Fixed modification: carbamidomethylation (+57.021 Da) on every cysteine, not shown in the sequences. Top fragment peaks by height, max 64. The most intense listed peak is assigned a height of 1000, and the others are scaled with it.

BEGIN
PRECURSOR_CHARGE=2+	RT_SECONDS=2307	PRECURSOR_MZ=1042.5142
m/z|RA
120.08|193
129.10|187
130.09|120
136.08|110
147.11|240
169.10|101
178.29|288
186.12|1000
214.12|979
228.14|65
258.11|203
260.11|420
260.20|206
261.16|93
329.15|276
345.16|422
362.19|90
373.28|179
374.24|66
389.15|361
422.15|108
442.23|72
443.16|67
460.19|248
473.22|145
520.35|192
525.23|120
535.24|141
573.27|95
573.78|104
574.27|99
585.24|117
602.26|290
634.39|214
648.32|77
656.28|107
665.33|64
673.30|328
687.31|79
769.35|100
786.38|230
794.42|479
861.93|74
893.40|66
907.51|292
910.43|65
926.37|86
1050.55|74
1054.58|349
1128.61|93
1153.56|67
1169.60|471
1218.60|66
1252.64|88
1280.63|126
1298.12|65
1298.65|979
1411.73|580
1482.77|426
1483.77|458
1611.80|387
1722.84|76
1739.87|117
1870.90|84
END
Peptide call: NVMQEAIEDFLCNFLIK
Confidence: confident, 99%
PTMs: only the fixed ones
Error: +1.0 ppm
Bonds covered: 15 of 16
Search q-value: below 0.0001
Order not fixed by the main ion series: N1-V2
Peaks accounted for: 120.08 immonium F | 129.10 y1-H2O | 130.09 y1-NH3 | 147.11 y1 | 186.12 a2 | 214.12 b2 | 258.11 internal-QE | 260.11 internal-MQ | 260.20 y2 | 261.16 internal-FL | 329.15 internal-QEA | 345.16 b3 | 373.28 y3 | 374.24 internal-FLI | 389.15 internal-MQE | 422.15 internal-CNF | 442.23 internal-QEAI | 460.19 internal-MQEA | 473.22 b4 | 520.35 y4 | 535.24 internal-FLCN | 585.24 b5-NH3 | 602.26 b5 | 634.39 y5 | 673.30 b6 | 769.35 b7-NH3 | 786.38 b7 | 794.42 y6 | 907.51 y7 | 1054.58 y8 | 1169.60 y9 | 1280.63 y10-H2O | 1298.65 y10 | 1411.73 y11 | 1482.77 y12 | 1483.77 y12 M+1 | 1611.80 y13 | 1722.84 y14-NH3 | 1739.87 y14 | 1870.90 y15

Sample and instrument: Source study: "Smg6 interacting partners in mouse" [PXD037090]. The sample was prepared from Mus musculus. The sample: material: chromatoid body from testis; genotype: control (Smg6 floxed, Ngn3-Cre negative); extract: DDX4 immunoprecipitation (chromatoid body isolation). The peptides come from proteins digested with trypsin. Fragmentation by HCD; spectra measured on LTQ Orbitrap Elite.